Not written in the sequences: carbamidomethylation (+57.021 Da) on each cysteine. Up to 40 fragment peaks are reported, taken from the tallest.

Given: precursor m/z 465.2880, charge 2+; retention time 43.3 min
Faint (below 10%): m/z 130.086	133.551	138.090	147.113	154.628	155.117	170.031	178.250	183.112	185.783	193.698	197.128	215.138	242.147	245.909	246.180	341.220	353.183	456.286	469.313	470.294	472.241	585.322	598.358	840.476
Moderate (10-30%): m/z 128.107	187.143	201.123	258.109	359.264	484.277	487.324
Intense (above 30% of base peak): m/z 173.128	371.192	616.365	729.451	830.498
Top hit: VTIEQLVK
Probability: 0.99
Formula: C42H76N10O13 | Explained intensity: 89% | Bonds covered: 7 of 7 | Residues whose order the peaks leave open: none
Peak labels: 130.09 = y1-17 | 147.11 = y1 | 173.13 = a2 | 183.11 = b2-18 | 187.14 = internal TI-28 | 197.13 = internal TI-18 | 201.12 = b2 | 215.14 = internal TI | 246.18 = y2 | 258.11 = internal EQ | 341.22 = internal QLV | 353.18 = internal IEQ-18 | 359.26 = y3 | 371.19 = internal IEQ | 456.29 = precursor-18^2+ | 469.31 = y4-18 | 470.29 = y4-17 | 472.24 = internal TIEQ | 484.28 = internal IEQL | 487.32 = y4 | 598.36 = y5-18 | 616.37 = y5 | 729.45 = y6 | 830.50 = y7

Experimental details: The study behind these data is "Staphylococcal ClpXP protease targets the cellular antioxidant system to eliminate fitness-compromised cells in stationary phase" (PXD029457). The sample was prepared from Staphylococcus aureus. Enzyme: trypsin. Measurements were performed with Orbitrap Fusion Lumos as the instrument.